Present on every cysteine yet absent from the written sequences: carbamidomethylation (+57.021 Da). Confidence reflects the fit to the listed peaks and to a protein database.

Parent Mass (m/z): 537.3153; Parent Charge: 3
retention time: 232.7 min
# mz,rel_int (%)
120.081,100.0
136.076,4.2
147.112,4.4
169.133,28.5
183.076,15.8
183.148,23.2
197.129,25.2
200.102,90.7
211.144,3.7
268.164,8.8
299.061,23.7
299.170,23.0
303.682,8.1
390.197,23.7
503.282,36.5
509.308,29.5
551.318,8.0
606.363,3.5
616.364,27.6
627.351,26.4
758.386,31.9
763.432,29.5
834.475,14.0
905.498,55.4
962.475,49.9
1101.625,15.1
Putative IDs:
1. AQVPIPVAAFLLNEK	near certain
Elemental formula: C76H124N18O20
Intensity explained: 80%
Backbone bonds with an ion: 11 of 14
From protein: Ribonuclease E (rne, Q88LM4)
Location: 438-452
Taxon: Pseudomonas putida
Neutral mass: 1608.924 Da
Stretches of unproven order: A1-Q2, P4-I5, N13-E14
Fragment annotation: 120.081 -> imm. F | 147.112 -> y1 | 169.133 -> internal VP-CO | 183.076 -> b2-NH3 | 183.148 -> internal PI-CO | 197.129 -> internal VP | 200.102 -> b2 | 211.144 -> internal PI | 268.164 -> internal PVA | 299.170 -> b3 | 390.197 -> y3 | 503.282 -> y4 | 509.308 -> b5 | 551.318 -> y10^2+ | 606.363 -> b6 | 616.364 -> y5 | 763.432 -> y6 | 834.475 -> y7 | 905.498 -> y8 | 1101.625 -> y10

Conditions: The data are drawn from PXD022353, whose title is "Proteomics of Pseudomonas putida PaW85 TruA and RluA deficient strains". Sample origin: Pseudomonas putida KT2440. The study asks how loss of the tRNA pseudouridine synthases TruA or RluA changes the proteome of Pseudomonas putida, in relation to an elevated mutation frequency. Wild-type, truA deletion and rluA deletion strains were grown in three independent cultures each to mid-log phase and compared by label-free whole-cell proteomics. Conditions of this sample: strain: PaW85 (KT2440 isogenic); material: whole cells; genotype: rluA deletion; medium: M9 glucose + casamino acids; time: mid-log phase. Digestion was done with trypsin. Recorded on LTQ Orbitrap XL.